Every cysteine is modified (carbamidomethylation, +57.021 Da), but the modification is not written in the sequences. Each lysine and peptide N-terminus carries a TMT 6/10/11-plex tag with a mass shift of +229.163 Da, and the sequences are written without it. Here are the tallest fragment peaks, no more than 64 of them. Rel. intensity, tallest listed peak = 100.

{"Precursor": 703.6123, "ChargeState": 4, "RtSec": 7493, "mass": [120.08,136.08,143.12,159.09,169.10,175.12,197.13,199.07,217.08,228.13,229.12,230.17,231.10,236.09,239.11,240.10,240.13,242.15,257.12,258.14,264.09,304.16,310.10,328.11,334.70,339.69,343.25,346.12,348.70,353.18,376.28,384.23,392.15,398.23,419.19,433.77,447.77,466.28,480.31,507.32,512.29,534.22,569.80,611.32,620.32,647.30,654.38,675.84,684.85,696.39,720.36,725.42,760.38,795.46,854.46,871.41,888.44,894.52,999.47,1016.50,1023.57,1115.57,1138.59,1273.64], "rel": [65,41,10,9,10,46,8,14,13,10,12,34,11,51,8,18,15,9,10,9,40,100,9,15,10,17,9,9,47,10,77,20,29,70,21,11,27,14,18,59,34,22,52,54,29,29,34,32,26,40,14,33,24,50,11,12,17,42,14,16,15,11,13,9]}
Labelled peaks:
| m/z | ion |
|---|---|
| 175.12 | y1 +R |
| 304.16 | y2 +E |
| 419.19 | y3 +D |
| 534.22 | y4 +D |
| 647.30 | y5 +L |
| 760.38 | y6 +L |
| 888.44 | y7 +Q |
| 1016.50 | y8 +Q |
| 1115.57 | y9 +V |
| 1273.64 | y11 +SA |
| 343.25 | b1 +I |
| 480.31 | b2 +H |
| 696.39 | b4 +SE |
| 348.70 | b4++ |
| 795.46 | b5 +V |
| 398.23 | b5++ |
| 894.52 | b6 +V |
| 447.77 | b6++ |
| 1023.57 | b7 +E |
| 512.29 | b7++ |
| 1138.59 | b8 +D |
| 569.80 | b8++ |
| 620.32 | b9++ +T |
| 684.85 | b10++ +E |
| 720.36 | b11++ +A |
| 871.41 | y7-NH3 |
| 999.47 | y8-NH3 |
| 339.69 | b4-H2O++ |
| 611.32 | b9-H2O++ |
| 675.84 | b10-H2O++ |
| 199.07 | int. SE-H2O |
| 217.08 | int. SE |
| 228.13 | int. VQ |
| 229.12 | int. EV |
| 231.10 | int. TE |
| 240.13 | int. AVS-H2O |
| 242.15 | int. QL |
| 257.12 | int. QQ |
| 258.14 | int. AVS |
| 328.11 | int. EDT-H2O |
| 346.12 | int. EDT |
| 230.17 | cleaved tag |
First choice: IHSEVVEDTEAVSAVQQLLDDER
ID confidence: very strong
Other candidates: nothing close
Modifications: only the fixed ones | Elemental formula: C116[13C]4H196N31[15N]O45 | Theoretical neutral mass: 2810.4137 Da | Explained intensity: 65% | Bonds covered: 20 of 22 | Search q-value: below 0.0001 | Protein's organism: Homo sapiens | Precursor neutral mass: 2810.420 Da

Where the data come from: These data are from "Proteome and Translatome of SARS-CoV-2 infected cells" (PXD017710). The origin of the sample is Homo sapiens. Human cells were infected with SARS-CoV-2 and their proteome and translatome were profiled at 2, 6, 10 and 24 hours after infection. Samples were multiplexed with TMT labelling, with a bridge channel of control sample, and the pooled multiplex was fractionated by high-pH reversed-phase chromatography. The sample: run type: fraction series; material: cells; fraction: 2. Digestion protease: trypsin. The peptide ions were fragmented by HCD; the mass spectrometer was Q Exactive HF.